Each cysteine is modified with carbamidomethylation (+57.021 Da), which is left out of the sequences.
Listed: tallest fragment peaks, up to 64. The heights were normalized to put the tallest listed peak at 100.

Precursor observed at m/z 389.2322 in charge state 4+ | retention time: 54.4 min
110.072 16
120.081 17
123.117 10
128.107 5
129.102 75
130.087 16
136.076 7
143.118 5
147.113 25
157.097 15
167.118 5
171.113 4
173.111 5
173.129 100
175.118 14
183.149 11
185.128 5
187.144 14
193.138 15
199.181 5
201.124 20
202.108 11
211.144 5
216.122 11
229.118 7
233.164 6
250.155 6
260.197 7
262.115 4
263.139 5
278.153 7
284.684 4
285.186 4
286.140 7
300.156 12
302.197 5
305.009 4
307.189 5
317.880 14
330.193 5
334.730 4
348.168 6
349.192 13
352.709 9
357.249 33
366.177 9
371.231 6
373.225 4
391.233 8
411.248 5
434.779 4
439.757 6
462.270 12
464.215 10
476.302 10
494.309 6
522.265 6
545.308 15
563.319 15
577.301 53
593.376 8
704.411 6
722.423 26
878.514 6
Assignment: KYVATLGVEVHPLK
Confidence: firm
Also possible: none close
Mods: none
Elemental formula: C73H120N18O19
Monoisotopic mass: 1552.8977 Da
Error: +1.3 ppm
Observed mass: 1552.900 Da
Order taken from the database: K1-V3
Assignments: 147.113 (y1), 260.197 (y2), 357.249 (y3), 494.309 (y4), 593.376 (y5), 722.423 (y6), 411.248 (y7++), 878.514 (y8), 439.757 (y8++), 391.233 (b3), 462.270 (b4), 563.319 (b5), 704.411 (b13++), 129.102 (y1-H2O), 130.087 (y1-NH3), 352.709 (y6-H2O++), 373.225 (b3-H2O), 545.308 (b5-H2O), 330.193 (b6-NH3++), 286.140 (GVE internal), 348.168 (EVH-H2O internal), 366.177 (EVH internal), 371.231 (TLGV internal), 110.072 (imm(H)), 136.076 (imm(Y))

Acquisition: Enzyme: trypsin. Precursors were fragmented using HCD; instrument: Q Exactive HF-X.